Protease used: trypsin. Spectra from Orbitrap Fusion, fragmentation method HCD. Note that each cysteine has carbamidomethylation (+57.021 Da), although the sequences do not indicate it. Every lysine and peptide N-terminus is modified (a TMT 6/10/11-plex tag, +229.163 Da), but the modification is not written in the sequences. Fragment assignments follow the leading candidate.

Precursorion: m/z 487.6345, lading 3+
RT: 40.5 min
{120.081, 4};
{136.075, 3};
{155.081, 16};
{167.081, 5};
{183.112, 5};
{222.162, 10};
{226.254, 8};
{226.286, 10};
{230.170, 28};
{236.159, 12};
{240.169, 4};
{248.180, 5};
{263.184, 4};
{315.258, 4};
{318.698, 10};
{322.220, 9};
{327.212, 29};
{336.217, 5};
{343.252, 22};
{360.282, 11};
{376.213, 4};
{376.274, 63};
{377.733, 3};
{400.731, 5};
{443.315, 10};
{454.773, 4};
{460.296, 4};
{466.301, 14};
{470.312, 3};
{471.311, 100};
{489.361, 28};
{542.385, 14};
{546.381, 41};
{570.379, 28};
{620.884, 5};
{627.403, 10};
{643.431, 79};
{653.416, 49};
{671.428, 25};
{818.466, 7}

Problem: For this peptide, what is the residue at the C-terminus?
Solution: K, that is, lysine.

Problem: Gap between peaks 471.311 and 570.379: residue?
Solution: A residue mass of 99.068, that of valine (V), matches the observed gap of 99.068.

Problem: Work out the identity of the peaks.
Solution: 376.274 y1; 489.361 y2; 546.381 y3; 643.431 y4; 322.220 y4^2; 343.252 b1; 471.311 b2; 570.379 b3; 671.428 b4; 818.466 b5; 653.416 b4-18; 315.258 a1; 443.315 a2; 542.385 a3; 466.301 precursor-64^3; 155.081 int. PG; 230.170 cleaved tag

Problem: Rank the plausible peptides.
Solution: LQVTM[+15.9949]PGIK 0.99

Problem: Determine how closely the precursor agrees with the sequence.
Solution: Compared with the calculated m/z (487.6352), the error amounts to -1.5 ppm.

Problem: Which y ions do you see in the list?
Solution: y1, y2, y3 and y4.

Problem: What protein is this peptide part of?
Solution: Neuroblast differentiation-associated protein AHNAK (AHNAK, Q09666), residues 244 to 252.